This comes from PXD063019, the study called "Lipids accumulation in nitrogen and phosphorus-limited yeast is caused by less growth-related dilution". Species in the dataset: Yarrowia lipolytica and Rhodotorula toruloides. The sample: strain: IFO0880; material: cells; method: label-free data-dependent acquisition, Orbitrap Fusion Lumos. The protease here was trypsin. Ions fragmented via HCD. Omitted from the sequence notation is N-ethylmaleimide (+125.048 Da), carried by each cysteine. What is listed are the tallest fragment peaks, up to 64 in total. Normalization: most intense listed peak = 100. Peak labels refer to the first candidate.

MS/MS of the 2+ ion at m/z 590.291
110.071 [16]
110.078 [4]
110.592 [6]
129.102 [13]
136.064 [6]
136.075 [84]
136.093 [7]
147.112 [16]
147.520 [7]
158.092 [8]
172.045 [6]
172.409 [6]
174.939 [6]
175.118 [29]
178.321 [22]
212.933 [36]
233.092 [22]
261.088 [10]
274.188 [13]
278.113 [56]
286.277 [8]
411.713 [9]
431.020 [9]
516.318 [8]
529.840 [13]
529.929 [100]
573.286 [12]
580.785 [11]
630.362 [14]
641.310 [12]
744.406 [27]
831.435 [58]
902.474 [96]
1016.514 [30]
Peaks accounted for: 175.118 = y1+ +R, 274.188 = y2+ +V, 516.318 = y4+ +EL, 630.362 = y5+ +N, 744.406 = y6+ +N, 831.435 = y7+ +S, 902.474 = y8+ +A, 1016.514 = y9+ +N, 278.113 = b2+ +YN, 158.092 = y1-NH3+, 261.088 = b2-NH3+, 136.075 = immonium Y
Top hit: YNASNNELVR [very strong, 99%]
Calculated monoisotopic mass: 1178.5680 Da
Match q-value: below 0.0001
Peptide ends: one end was not made by the enzyme
Residues the ladder does not order: E7-L8